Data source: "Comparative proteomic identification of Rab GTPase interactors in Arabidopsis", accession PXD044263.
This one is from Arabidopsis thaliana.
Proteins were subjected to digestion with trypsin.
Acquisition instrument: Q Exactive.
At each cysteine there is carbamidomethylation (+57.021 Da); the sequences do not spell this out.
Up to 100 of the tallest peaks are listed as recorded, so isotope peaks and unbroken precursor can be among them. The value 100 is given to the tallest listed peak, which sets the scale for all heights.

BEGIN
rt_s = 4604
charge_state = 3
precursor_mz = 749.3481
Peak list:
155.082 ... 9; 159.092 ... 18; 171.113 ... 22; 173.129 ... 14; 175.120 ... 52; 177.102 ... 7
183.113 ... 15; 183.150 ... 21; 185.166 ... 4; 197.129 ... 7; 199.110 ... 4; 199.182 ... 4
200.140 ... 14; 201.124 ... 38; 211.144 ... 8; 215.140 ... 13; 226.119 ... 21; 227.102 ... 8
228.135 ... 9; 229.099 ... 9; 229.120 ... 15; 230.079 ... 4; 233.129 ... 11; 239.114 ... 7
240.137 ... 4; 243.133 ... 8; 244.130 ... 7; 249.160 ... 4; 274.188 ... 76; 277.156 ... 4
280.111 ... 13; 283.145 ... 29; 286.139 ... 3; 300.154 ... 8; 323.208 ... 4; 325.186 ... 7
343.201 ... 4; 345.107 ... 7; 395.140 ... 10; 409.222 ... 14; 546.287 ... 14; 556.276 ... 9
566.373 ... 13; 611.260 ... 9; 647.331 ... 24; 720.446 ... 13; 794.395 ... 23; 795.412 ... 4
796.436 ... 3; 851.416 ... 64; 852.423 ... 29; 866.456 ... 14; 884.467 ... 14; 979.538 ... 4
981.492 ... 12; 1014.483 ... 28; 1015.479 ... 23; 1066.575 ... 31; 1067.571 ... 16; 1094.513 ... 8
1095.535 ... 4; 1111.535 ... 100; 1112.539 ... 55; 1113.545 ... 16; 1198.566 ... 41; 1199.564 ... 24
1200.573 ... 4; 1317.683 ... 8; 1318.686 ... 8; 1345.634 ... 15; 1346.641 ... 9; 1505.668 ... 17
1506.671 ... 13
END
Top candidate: LGLDDNICFSPYGFTHFSR
Reliability: 99%
Other possibilities: n/a
Modified residues: only the fixed ones
Calculated monoisotopic mass: 2245.0262 Da
Precursor error: -1.7 ppm
Intensity explained: 60%
Cleavages seen: 12 of 18
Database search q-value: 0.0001
Peak assignments: 171.113 -> b2, 175.120 -> y1, 200.140 -> int NI-CO, 201.124 -> int LD-CO, 228.135 -> int NI, 229.120 -> int LD, 230.079 -> int DN, 239.114 -> int TH, 286.139 -> int GLD, 345.107 -> int DDN, 395.140 -> int CFS, 409.222 -> y3, 546.287 -> y4, 556.276 -> y9++, 611.260 -> b6-NH3, 647.331 -> y5, 794.395 -> y6, 851.416 -> y7, 852.423 -> y7 13C, 1014.483 -> y8, 1015.479 -> y8 13C, 1094.513 -> y9-NH3, 1111.535 -> y9, 1112.539 -> y9 13C, 1113.545 -> y9 13C2, 1198.566 -> y10, 1199.564 -> y10 13C, 1200.573 -> y10 13C2, 1345.634 -> y11, 1346.641 -> y11 13C, 1505.668 -> y12, 1506.671 -> y12 13C